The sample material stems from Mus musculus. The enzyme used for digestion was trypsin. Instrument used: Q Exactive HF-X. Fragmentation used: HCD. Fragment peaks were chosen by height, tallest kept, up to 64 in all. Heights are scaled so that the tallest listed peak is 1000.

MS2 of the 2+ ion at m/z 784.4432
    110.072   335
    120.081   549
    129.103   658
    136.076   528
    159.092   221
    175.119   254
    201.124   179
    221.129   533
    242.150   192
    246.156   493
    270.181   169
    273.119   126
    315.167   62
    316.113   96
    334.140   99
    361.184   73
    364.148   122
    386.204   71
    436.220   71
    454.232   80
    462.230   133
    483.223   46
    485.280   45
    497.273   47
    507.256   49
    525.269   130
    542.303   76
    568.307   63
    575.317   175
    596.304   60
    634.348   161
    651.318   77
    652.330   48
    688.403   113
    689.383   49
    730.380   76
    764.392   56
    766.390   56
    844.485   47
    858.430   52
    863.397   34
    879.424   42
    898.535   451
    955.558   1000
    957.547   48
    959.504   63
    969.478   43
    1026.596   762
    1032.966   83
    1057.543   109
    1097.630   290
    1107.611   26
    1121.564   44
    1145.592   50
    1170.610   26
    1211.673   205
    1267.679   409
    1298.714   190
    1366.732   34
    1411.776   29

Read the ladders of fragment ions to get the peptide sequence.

Precursor record: m/z 784.4432 | charge 2+ | neutral mass 1566.872 Da.

y series, C-terminal residue first, counted from water plus a proton (19.018):
y1 175.119: +156.101 = R
y2 246.156: +71.037 = A
y3 361.184: +115.028 = D
y4 462.230: +101.046 = T
y5 575.317: +113.087 = L/I
y6 688.403: +113.086 = L/I
y8 898.535: +210.132 = a mass that would fit L/I + P
y9 955.558: +57.023 = G
y10 1026.596: +71.038 = A
y11 1097.630: +71.034 = A
y12 1211.673: +114.043 = N
y13 1298.714: +87.041 = S
From the end of the y ladder to the whole peptide (MH+): 269.17 = an unresolved gap

Reading, N- to C-terminus: <gap 269.17>SNAAG<gap 210.132>LLTDAR (unresolved stretches are given as masses). L stands for leucine or isoleucine, which have the same mass.

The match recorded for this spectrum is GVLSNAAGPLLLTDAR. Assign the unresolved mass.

269.17 = GVL (calculated 269.174)
210.132 = PL (calculated 210.137)
Whole peptide: calculated 1566.873 Da, measured 1566.872.

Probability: 99%
Peak identities:
- y1, 175.119
- y2, 246.156
- y3, 361.184
- y4, 462.230
- y5, 575.317
- y6, 688.403
- y8, 898.535
- y9, 955.558
- y10, 1026.596
- y11, 1097.630
- y12, 1211.673
- y13, 1298.714
- y14, 1411.776
- b3, 270.181
- b5-NH3, 454.232
- b6-NH3, 525.269
- b7-NH3, 596.304
- a2, 129.103
- int. LS, 201.124
- int. SNA, 273.119
- int. LSN, 315.167
- int. LSNA, 386.204